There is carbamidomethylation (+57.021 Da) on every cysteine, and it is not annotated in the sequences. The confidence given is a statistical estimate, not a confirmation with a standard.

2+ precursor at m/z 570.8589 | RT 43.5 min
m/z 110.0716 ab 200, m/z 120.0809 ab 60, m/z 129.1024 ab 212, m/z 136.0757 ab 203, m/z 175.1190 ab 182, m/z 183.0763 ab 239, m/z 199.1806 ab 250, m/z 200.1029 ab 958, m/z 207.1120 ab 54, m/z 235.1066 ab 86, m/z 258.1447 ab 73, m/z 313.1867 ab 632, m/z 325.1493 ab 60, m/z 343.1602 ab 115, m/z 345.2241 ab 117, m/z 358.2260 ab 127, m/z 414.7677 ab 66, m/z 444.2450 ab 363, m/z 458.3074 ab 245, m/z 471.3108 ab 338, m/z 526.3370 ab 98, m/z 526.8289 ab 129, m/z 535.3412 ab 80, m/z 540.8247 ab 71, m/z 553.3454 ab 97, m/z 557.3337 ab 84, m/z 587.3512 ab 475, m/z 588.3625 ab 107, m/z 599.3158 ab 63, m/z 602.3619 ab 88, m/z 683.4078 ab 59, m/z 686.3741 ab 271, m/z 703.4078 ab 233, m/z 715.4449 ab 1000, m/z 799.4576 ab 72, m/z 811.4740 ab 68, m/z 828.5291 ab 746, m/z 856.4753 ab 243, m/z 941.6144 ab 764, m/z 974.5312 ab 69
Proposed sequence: AQLIKELGLR, confident, 99%
Modified residues: none
Formula: C51H93N15O14
Backbone bonds with an ion: 8 of 9
Observed mass: 1139.703 Da
Peak annotations:
175.1190	y1
183.0763	b2-NH3
200.1029	b2
258.1447	int KE
313.1867	b3
345.2241	y3
358.2260	y6²⁺
414.7677	y7²⁺
458.3074	y4
471.3108	y8²⁺
526.3370	y9-H2O²⁺
526.8289	y9-NH3²⁺
535.3412	y9²⁺
587.3512	y5
683.4078	b6
715.4449	y6
828.5291	y7
941.6144	y8

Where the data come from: The sample material stems from Homo sapiens. Fragmentation method: HCD.